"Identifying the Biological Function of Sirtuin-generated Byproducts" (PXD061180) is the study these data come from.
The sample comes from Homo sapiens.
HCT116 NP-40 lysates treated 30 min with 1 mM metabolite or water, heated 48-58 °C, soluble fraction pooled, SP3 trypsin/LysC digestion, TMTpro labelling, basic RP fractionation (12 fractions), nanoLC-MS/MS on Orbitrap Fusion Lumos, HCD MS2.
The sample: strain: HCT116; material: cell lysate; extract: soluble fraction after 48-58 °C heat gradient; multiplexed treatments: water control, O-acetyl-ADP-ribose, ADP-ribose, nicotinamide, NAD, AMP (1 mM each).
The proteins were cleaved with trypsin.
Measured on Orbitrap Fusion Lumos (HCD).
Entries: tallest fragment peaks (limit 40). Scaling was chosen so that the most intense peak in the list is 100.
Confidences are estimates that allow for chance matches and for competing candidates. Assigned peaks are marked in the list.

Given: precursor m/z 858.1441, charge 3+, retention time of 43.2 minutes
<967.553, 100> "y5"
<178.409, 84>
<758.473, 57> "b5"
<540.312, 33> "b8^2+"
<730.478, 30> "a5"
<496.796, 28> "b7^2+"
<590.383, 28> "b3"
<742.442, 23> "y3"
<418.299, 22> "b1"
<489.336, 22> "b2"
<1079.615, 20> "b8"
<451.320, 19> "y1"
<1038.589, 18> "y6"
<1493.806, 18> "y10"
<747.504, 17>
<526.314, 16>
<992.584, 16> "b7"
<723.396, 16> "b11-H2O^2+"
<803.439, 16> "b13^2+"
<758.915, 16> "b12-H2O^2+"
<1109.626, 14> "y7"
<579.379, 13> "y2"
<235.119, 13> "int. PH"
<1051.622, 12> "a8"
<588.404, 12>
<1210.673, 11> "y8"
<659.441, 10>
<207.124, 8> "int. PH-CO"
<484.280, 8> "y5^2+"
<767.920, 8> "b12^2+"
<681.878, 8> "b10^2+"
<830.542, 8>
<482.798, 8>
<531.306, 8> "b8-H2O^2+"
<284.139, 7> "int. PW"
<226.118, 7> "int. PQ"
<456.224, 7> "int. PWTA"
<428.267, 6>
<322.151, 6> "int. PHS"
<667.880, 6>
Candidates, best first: {"[TMTpro]-IATPAPHSPWTAAPQYQK[TMTpro]": 0.99}
PTMs: a TMTpro tag on the N-terminus and a TMTpro tag on K18; Formula: C107[13C]14H184N26[15N]4O31; Monoisotopic mass: 2571.4095 Da; Precursor mass error: +0.4 ppm; Explained intensity: 79%; Organism: Homo sapiens; Neutral mass: 2571.410 Da; Termini: one end was not made by the enzyme